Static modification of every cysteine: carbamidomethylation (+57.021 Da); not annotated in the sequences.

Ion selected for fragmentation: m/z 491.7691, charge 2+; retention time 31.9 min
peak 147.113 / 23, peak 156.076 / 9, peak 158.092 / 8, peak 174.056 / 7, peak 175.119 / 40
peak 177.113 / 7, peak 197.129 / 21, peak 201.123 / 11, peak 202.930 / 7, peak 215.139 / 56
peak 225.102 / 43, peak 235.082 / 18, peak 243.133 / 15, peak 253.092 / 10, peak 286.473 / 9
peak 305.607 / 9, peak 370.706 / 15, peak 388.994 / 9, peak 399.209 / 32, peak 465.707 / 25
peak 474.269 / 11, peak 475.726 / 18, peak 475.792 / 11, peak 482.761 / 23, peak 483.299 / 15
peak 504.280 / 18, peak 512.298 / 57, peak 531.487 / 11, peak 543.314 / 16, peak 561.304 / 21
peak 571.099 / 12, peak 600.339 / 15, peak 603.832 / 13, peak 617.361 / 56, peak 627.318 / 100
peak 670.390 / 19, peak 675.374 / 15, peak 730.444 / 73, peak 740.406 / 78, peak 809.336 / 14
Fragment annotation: 175.119 y1 +R; 399.209 y3 +SH; 512.298 y4 +L; 627.318 y5 +D; 740.406 y6 +L; 370.706 y6++; 243.133 b2 +EL; 158.092 y1-NH3; 215.139 a2; 482.761 p-H2O++; 201.123 internal LS
Possible sequences: {"ELLDLSHR": "98%"}
Mods: none | Chemical formula: C42H71N13O14 | Precursor error: -0.7 ppm | Bonds covered: 5 of 7 | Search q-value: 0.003 | Neutral mass: 981.524 Da

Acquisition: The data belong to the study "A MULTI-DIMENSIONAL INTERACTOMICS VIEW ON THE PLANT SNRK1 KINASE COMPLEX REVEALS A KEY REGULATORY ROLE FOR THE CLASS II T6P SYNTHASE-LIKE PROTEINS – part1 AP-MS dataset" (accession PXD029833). The sample originates from Arabidopsis thaliana. Digested with trypsin.